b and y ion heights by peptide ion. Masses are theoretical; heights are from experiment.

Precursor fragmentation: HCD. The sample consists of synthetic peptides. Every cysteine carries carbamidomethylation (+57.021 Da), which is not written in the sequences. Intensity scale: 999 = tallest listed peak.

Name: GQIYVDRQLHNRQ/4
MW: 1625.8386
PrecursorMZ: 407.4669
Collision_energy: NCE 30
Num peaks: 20
147.076 100 y_1
186.087 240 b_2
277.643 60 y_4(2+)
299.171 10 b_3
303.178 20 y_2
317.846 80 y_7(3+)
334.185 20 y_5(2+)
356.188 40 y_8(3+)
389.211 240 y_9(3+)
417.220 240 y_3
443.565 460 y_10(3+)
476.265 250 y_7(2+)
480.749 20 b_8(2+)
481.260 130 y_11(3+)
533.779 400 y_8(2+)
554.279 170 y_4
583.313 929 y_9(2+)
664.845 999 y_10(2+)
667.363 40 y_5
795.422 20 y_6

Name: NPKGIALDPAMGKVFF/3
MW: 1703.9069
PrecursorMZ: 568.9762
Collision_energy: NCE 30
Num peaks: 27
166.086 490 y_1
212.103 30 b_2
291.174 20 b_6(2+)
313.155 150 y_2
340.198 80 b_3
347.716 20 b_7(2+)
364.694 20 y_6(2+)
397.219 90 b_4
405.229 200 b_8(2+)
412.223 20 y_3
448.739 999 y_8(2+)
453.756 150 b_9(2+)
489.274 40 b_10(2+)
506.252 30 y_9(2+)
510.303 140 b_5
540.318 40 y_4
581.341 330 b_6
597.340 300 y_5
694.425 190 b_7
696.887 40 b_14(2+)
728.380 310 y_6
770.421 20 b_15(2+)
799.417 170 y_7
809.452 599 b_8
896.470 180 y_8
977.541 60 b_10
1011.497 20 y_9

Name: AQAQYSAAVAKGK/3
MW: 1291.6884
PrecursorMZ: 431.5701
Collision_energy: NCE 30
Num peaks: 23
136.074 180 imm Y
147.113 20 y_1
200.103 999 b_2
204.134 140 y_2
251.671 40 y_5(2+)
271.140 100 b_3
287.190 50 y_6(2+)
322.708 50 y_7(2+)
332.229 140 y_3
366.224 80 y_8(2+)
399.199 50 b_4
403.266 370 y_4
447.756 130 y_9(2+)
502.335 270 y_5
511.785 60 y_10(2+)
547.304 180 y_11(2+)
562.262 80 b_5
573.372 320 y_6
644.409 240 y_7
649.294 20 b_6
720.331 20 b_7
731.441 330 y_8
894.504 390 y_9

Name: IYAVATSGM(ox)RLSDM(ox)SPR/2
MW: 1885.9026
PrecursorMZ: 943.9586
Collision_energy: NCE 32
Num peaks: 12
175.119 140 y_1
272.172 240 y_2
277.155 280 b_2
348.192 490 b_3
359.204 140 y_3
447.260 70 b_4
506.239 999 y_4
518.297 70 b_5
621.266 60 y_5
634.790 60 y_11(2+)
708.298 70 y_6
1381.678 500 b_13

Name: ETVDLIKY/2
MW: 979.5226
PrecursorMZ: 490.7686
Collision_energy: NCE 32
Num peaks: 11
182.081 340 y_1
231.098 100 b_2
310.176 999 y_2
375.723 20 y_6(2+)
423.260 200 y_3
445.193 40 b_4
536.344 150 y_4
558.277 30 b_5
651.371 430 y_5
750.440 150 y_6
851.487 30 y_7

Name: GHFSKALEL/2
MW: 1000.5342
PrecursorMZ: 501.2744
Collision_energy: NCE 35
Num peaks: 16
132.102 200 y_1
195.088 999 b_2
261.145 40 y_2
314.664 30 b_6(2+)
342.156 250 b_3
371.206 70 b_7(2+)
429.188 70 b_4
435.727 30 b_8(2+)
472.764 60 y_8(2+)
557.283 80 b_5
573.361 40 y_5
628.320 140 b_6
660.393 80 y_6
741.404 90 b_7
807.461 140 y_7
870.447 40 b_8

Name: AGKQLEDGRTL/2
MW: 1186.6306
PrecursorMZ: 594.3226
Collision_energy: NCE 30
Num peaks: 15
129.066 90 b_2
257.161 423 b_3
385.219 589 b_4
446.272 525 y_4
478.251 128 b_9(2+)
498.303 320 b_5
528.775 90 b_10(2+)
530.293 615 y_9(2+)
558.804 397 y_10(2+)
561.299 448 y_5
627.346 115 b_6
690.342 756 y_6
742.373 205 b_7
803.426 999 y_7
931.484 858 y_8

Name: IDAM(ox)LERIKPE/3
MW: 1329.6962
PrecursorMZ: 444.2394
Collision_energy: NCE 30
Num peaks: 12
148.060 30 y_1
229.118 100 b_2
245.113 999 y_2
373.208 50 y_3
442.764 30 y_7(2+)
516.281 70 y_8(2+)
551.800 240 y_9(2+)
609.313 569 y_10(2+)
642.393 30 y_5
771.436 40 y_6
845.419 30 b_7
884.520 60 y_7

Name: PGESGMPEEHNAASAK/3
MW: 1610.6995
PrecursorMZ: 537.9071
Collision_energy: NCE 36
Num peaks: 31
147.113 300 y_1
155.081 519 b_2
218.150 160 y_2
284.124 370 b_3
305.182 190 y_3
349.683 130 y_7(2+)
371.156 100 b_4
376.219 110 y_4
414.204 20 y_8(2+)
428.178 100 b_5
447.256 160 y_5
478.725 60 y_9(2+)
526.211 50 b_10(2+)
527.252 999 y_10(2+)
559.218 220 b_6
561.299 350 y_6
583.233 110 b_11(2+)
592.772 60 y_11(2+)
618.751 80 b_12(2+)
654.270 20 b_13(2+)
664.799 90 y_13(2+)
698.358 330 y_7
757.831 60 y_15(2+)
785.313 30 b_8
827.401 270 y_8
914.356 60 b_9
956.443 140 y_9
1051.415 20 b_10
1053.496 879 y_10
1184.536 20 y_11
1328.590 20 y_13

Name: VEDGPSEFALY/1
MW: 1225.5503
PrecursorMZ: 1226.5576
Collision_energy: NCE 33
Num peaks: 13
229.118 260 b_2
295.165 190 y_2
344.145 260 b_3
401.167 310 b_4
498.219 340 b_5
585.251 370 b_6
642.313 120 y_5
714.294 999 b_7
826.398 220 y_7
861.362 679 b_8
883.420 140 y_8
932.400 749 b_9
1045.484 220 b_10

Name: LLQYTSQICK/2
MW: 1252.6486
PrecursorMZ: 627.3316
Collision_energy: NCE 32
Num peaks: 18
147.113 160 y_1
227.175 470 b_2
307.143 599 y_2
318.163 10 y_5(2+)
355.234 310 b_3
368.687 50 y_6(2+)
420.228 300 y_3
514.247 40 y_8(2+)
518.297 40 b_4
548.286 140 y_4
570.790 20 y_9(2+)
619.345 10 b_5
635.318 460 y_5
736.366 679 y_6
834.436 10 b_7
899.429 999 y_7
1027.488 529 y_8
1140.572 90 y_9

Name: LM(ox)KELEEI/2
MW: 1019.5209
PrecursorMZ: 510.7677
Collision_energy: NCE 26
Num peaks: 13
132.102 519 y_1
261.127 150 b_2
261.145 70 y_2
380.699 110 b_6(2+)
389.222 30 b_3
445.220 729 b_7(2+)
454.226 40 y_7(2+)
503.271 40 y_4
518.264 130 b_4
631.348 180 b_5
760.409 999 y_6
889.434 609 b_7
907.444 410 y_7

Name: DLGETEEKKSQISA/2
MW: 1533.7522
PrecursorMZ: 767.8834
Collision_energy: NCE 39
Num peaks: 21
177.087 360 y_2
229.118 999 b_2
286.140 599 b_3
290.171 60 y_3
415.182 110 b_4
445.751 20 y_8(2+)
505.262 30 y_5
510.272 30 y_9(2+)
516.230 40 b_5
560.796 50 y_10(2+)
633.357 130 y_6
653.828 20 y_12(2+)
710.370 20 y_13(2+)
761.452 80 y_7
890.494 70 y_8
1019.537 50 y_9
1030.505 30 b_9
1117.537 40 b_10
1120.584 50 y_10
1245.596 30 b_11
1306.649 20 y_12

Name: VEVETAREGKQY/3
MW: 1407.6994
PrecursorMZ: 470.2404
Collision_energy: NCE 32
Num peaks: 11
182.081 390 y_1
229.118 999 b_2
310.140 140 y_2
476.746 250 y_8(2+)
541.267 380 y_9(2+)
590.801 539 y_10(2+)
655.323 210 y_11(2+)
780.400 80 y_6
851.437 200 y_7
952.485 480 y_8
1081.527 320 y_9